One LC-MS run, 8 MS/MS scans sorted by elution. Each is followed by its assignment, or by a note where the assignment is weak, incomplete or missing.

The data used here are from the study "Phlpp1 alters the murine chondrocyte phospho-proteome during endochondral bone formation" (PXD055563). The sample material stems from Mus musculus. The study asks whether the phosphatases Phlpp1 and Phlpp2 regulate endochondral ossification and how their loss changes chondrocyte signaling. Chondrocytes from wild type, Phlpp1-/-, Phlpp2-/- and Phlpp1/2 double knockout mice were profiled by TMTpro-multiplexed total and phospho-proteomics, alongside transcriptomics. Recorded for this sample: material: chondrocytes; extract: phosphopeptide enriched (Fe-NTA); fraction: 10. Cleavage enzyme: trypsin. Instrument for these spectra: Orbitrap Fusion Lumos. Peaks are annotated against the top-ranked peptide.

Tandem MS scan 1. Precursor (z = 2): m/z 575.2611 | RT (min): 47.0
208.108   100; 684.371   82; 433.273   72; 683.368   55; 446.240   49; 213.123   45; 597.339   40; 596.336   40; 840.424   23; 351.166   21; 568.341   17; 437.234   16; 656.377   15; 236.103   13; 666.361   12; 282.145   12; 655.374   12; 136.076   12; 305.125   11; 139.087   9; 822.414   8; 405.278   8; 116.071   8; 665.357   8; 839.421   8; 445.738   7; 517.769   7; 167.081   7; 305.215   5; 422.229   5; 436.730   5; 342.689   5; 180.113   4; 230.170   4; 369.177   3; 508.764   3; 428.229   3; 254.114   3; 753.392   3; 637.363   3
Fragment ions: 116.071 (y1), 213.123 (y2), 433.273 (b1), 596.336 (b2), 683.368 (b3), 282.145 (y3-H3PO4), 369.177 (y4-H3PO4), 665.357 (b3-H2O), 839.421 (b5-H3PO4), 405.278 (a1), 568.341 (a2), 655.374 (a3), 136.076 (Imm-Y), 305.215 (tag ion)
Peptide: [TMTpro]-QYSSS[Phospho]PP [leaning]; [TMTpro]-QYSS[Phospho]SPP [doubtful]
Protein: RUN and FYVE domain containing 3 (Rufy3, A0A0G2JFT8)
Location: 663-669
Neutral mass: 1148.508 Da

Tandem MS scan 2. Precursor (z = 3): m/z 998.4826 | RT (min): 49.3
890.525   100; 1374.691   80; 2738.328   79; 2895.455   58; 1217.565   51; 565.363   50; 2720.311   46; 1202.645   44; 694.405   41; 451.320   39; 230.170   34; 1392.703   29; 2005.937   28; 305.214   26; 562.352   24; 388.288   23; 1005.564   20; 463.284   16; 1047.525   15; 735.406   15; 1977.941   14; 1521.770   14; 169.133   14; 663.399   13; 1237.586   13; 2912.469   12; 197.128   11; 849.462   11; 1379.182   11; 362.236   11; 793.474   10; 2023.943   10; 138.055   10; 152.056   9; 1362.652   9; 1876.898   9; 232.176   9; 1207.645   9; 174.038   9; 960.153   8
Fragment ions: 451.320 (y1), 565.363 (y2), 694.405 (y3), 793.474 (y4), 890.525 (y5), 1207.645 (y8), 1521.770 (y11), 362.236 (b1), 463.284 (b2), 562.352 (b3), 663.399 (b4), 849.462 (b6), 1005.564 (b7), 1202.645 (b9-H3PO4), 1374.691 (b11-H3PO4), 1876.898 (b16-H3PO4), 2005.937 (b17-H3PO4), 169.133 (PV-CO internal), 197.128 (PV internal), 305.214 (tag ion)
Peptide: [TMTpro]-GTVTGERQS[Phospho]GDGQESTEPVENK[TMTpro] [fairly confident]
PTMs: a TMTpro tag on the N-terminus, phosphorylation on S9 and a TMTpro tag on K22
Molecular formula: C107[13C]14H200N31[15N]4O50P
Cleavages seen: 13 of 21
Protein: Protein CASC3 (Casc3, Q8K3W3)
Location: 137-158
Neutral mass: 2992.426 Da
Residues the ladder does not order: G5-E6, Q8-D11, G12-E14, S15-E17

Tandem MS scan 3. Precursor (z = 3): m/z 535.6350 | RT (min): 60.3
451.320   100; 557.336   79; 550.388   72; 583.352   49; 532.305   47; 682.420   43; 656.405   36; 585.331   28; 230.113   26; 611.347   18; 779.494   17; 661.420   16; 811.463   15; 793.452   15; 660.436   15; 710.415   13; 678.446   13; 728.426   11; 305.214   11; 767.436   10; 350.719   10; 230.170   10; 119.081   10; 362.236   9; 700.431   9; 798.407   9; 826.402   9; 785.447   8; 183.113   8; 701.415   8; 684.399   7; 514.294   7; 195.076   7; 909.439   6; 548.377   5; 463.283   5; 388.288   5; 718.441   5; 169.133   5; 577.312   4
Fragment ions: 451.320 (y1), 550.388 (y2), 678.446 (y3), 779.494 (y4), 362.236 (b1), 463.283 (b2), 826.402 (b5), 660.436 (y3-H2O), 661.420 (y3-NH3), 532.305 (b3-H3PO4), 728.426 (b5-H3PO4), 909.439 (b6-H2O), 798.407 (a5), 305.214 (tag ion)
Peptide: [TMTpro]-GTS[Phospho]PVTQVK[TMTpro] [confident]
PTMs: a TMTpro tag on the N-terminus, phosphorylation on S3 and a TMTpro tag on K9
Molecular formula: C55[13C]14H120N13[15N]4O23P
Cleavages seen: 6 of 8
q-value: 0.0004
Protein: Transcription factor SOX-6 (Sox6, P40645)
Location: 409-417
Neutral mass: 1603.883 Da
Residues the ladder does not order: S3-V5

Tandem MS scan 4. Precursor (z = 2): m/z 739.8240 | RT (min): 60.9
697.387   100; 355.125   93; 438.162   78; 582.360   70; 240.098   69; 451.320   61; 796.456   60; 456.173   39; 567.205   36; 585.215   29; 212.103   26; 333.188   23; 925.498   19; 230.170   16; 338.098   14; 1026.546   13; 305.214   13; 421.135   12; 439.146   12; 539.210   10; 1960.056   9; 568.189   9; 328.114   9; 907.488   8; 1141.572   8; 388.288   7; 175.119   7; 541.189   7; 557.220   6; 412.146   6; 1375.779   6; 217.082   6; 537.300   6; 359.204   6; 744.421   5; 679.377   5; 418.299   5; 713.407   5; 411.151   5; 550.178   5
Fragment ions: 451.320 (y1), 582.360 (y2), 697.387 (y3), 796.456 (y4), 925.498 (y5), 1026.546 (y6), 1141.572 (y7), 679.377 (y3-H2O), 907.488 (y5-H2O), 240.098 (b2-H3PO4), 355.125 (b3-H3PO4), 456.173 (b4-H3PO4), 585.215 (b5-H3PO4), 217.082 (DT internal), 305.214 (tag ion)
Peptide: [Acetyl]-S[Phospho]QDTEVDMK[TMTpro] [confident]
PTMs: acetylation on the N-terminus, phosphorylation on S1 and a TMTpro tag on K9
Molecular formula: C51[13C]7H97N12[15N]2O26PS
Cleavages seen: 7 of 8
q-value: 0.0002
Protein: Amino acid transporter heavy chain SLC3A2 (Slc3a2, P10852)
Location: 2-10
Neutral mass: 1477.633 Da
Residues the ladder does not order: S1-Q2

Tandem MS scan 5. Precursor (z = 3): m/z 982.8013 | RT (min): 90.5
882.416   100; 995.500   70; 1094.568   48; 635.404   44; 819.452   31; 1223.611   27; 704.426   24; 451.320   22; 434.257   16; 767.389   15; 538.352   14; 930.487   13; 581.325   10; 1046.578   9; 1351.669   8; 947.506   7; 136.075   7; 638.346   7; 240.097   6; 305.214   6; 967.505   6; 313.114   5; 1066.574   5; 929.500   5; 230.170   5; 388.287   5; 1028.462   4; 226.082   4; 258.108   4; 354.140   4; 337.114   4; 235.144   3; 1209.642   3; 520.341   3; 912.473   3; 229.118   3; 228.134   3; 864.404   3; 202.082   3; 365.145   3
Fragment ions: 451.320 (y1), 538.352 (y2), 635.404 (y3), 434.257 (b1), 581.325 (b2), 638.346 (b3), 767.389 (b4), 882.416 (b5), 995.500 (b6), 1094.568 (b7), 1223.611 (b8), 1351.669 (b9), 520.341 (y2-H2O), 704.426 (y4-H3PO4), 819.452 (y5-H3PO4), 947.506 (y6-H3PO4), 1028.462 (y6-NH3), 1046.578 (y7-H3PO4), 1209.642 (y8-H3PO4), 864.404 (b5-H2O), 967.505 (a6), 1066.574 (a7), 202.082 (NS internal), 228.134 (VQ internal), 229.118 (DL internal), 240.097 (EQ-H2O internal), 258.108 (EQ internal), 136.075 (Imm-Y), 305.214 (tag ion)
Peptide: [TMTpro]-EFGEDLVEQNSSYVQDS[Phospho]PSK[TMTpro] [confident]
PTMs: a TMTpro tag on the N-terminus, phosphorylation on S17 and a TMTpro tag on K20
Molecular formula: C112[13C]14H195N26[15N]4O48P
Cleavages seen: 12 of 19
Protein: mRNA cap guanine-N(7) methyltransferase (Rnmt, Q9D0L8)
Location: 48-67
Neutral mass: 2945.382 Da
Residues the ladder does not order: N10-S17

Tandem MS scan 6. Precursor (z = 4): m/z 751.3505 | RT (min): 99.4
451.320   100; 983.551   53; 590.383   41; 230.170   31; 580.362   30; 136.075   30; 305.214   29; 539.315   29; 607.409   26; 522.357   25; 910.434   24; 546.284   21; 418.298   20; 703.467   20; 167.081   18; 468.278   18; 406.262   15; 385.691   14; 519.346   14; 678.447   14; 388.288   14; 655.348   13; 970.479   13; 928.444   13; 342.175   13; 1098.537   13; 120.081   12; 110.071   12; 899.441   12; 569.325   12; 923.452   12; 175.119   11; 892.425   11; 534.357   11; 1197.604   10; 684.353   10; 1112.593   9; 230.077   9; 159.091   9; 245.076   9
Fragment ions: 451.320 (y1), 580.362 (y2), 468.278 (b1), 539.315 (b2), 923.452 (b5-H3PO4), 136.075 (Imm-Y), 159.091 (Imm-W), 305.214 (tag ion)
Peptide: [TMTpro]-YAWT[Phospho]DEEEDANSLTADNLEK[TMTpro] [tentative]; [TMTpro]-YAWTDEEEDANS[Phospho]LTADNLEK[TMTpro] [doubtful]; [TMTpro]-YAWTDEEEDANSLT[Phospho]ADNLEK[TMTpro] [doubtful]
Protein: Centrosomal protein of 131 kDa (Cep131, Q62036)
Location: 470-489
Neutral mass: 3001.373 Da

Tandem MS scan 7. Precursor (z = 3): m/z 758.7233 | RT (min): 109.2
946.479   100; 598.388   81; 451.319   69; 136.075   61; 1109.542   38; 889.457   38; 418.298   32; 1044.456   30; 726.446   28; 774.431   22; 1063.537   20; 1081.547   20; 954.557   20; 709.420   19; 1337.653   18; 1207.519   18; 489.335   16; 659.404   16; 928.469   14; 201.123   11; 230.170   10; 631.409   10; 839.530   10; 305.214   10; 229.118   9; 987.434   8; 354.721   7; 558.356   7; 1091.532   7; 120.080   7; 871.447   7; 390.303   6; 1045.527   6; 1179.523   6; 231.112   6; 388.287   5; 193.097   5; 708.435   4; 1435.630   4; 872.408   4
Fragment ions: 451.319 (y1), 598.388 (y2), 726.446 (y3), 839.530 (y4), 954.557 (y5), 418.298 (b1), 489.335 (b2), 872.408 (b5), 987.434 (b6), 1044.456 (b7), 1207.519 (b8), 1435.630 (b10), 708.435 (y3-H2O), 709.420 (y3-NH3), 558.356 (b3-H3PO4), 659.404 (b4-H3PO4), 774.431 (b5-H3PO4), 889.457 (b6-H3PO4), 946.479 (b7-H3PO4), 1109.542 (b8-H3PO4), 1337.653 (b10-H3PO4), 390.303 (a1), 1179.523 (a8), 201.123 (ID-CO internal), 229.118 (ID internal), 120.080 (Imm-F), 136.075 (Imm-Y), 305.214 (tag ion)
Peptide: [TMTpro]-LAS[Phospho]TDDGYIDLQFK[TMTpro] [fairly confident]; [TMTpro]-LAST[Phospho]DDGYIDLQFK[TMTpro] [doubtful]
PTMs: a TMTpro tag on the N-terminus, phosphorylation on S3 and a TMTpro tag on K14
Molecular formula: C87[13C]14H159N18[15N]4O34P
Cleavages seen: 11 of 13
Protein: Transmembrane protein 230 (Tmem230, Q8CIB6)
Location: 22-35
Neutral mass: 2273.148 Da
Residues the ladder does not order: S3-D5

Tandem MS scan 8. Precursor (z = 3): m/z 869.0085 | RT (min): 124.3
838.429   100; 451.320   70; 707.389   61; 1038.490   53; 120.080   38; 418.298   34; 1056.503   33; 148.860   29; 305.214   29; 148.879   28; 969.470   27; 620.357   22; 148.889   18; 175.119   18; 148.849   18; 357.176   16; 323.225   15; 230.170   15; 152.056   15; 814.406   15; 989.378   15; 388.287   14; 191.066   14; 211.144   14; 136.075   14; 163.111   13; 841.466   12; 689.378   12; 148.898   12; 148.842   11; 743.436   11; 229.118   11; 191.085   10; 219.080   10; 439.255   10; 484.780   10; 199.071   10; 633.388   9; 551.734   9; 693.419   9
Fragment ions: 191.066 (y2), 418.298 (b1), 620.357 (b3), 707.389 (b4), 838.429 (b5), 969.470 (b6), 1056.503 (b7), 689.378 (b4-H2O), 1038.490 (b7-H2O), 191.085 (SM-CO internal), 219.080 (SM internal), 229.118 (LD internal), 305.214 (tag ion)
Peptide: [TMTpro]-LSDSMMSMLDLS[Phospho]GNSDDC[Carbamidomethyl]AGD [tentative]; [TMTpro]-LSDSMMSMLDLSGNS[Phospho]DDC[Carbamidomethyl]AGD [tentative]
Protein: Guanine nucleotide-binding protein-like 3-like protein (Gnl3l, Q6PGG6)
Location: 557-577
Neutral mass: 2604.004 Da